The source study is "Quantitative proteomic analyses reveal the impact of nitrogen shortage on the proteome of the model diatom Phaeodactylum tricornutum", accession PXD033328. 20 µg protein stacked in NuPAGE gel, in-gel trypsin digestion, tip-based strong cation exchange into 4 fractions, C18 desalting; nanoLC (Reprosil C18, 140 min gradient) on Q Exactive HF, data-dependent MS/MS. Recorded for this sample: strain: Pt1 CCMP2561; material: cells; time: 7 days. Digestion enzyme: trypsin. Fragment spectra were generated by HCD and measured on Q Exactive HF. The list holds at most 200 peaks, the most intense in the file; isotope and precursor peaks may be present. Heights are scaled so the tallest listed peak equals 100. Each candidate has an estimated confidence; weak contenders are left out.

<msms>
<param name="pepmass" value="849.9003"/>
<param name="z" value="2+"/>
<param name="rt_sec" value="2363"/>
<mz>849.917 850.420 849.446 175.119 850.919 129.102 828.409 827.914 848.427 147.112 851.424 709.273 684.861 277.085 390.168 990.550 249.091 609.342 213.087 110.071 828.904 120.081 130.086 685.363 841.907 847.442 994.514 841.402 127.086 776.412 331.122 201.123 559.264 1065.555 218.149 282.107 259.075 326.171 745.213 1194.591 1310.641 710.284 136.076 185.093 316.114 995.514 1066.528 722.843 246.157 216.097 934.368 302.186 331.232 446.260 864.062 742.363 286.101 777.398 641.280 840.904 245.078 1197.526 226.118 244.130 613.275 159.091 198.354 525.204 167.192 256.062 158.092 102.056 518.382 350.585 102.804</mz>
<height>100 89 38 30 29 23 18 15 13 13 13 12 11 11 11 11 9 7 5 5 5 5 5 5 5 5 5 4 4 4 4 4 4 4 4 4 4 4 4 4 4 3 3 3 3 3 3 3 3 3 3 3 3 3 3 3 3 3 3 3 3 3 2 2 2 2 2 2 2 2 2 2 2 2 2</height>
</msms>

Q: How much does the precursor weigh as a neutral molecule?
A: With 1.00728 as the proton mass, (m/z − 1.00728) × 2 = 1697.786 Da.

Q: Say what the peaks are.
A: 129.102: y1-H2O, 147.112: y1, 277.085: b2, 390.168: b3, 249.091: a2, 213.087: b2-CH4SO, 120.081: immonium F, 130.086: y1-NH3, 847.442: y8, 994.514: y9, 776.412: y7, 201.123: y2-NH3, 1065.555: y10, 218.149: y2, 259.075: b2-H2O, 326.171: b3-CH4SO, 1194.591: y11, 316.114: internal DEA, 995.514: y9 13C, 331.232: y3, 446.260: y4, 102.056: immonium E

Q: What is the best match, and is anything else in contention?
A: M(ox)ELDEAFASKDDIAK
Chance of being right: 99%

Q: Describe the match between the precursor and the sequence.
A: The expected m/z is 849.8982, making the error +2.5 ppm.

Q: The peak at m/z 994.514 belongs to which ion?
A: m/z 994.514 is assigned as y9, that is, the last 9 residues (FASKDDIAK), charge 1+.

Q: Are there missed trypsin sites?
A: Missed cleavage count: 1; located after K10.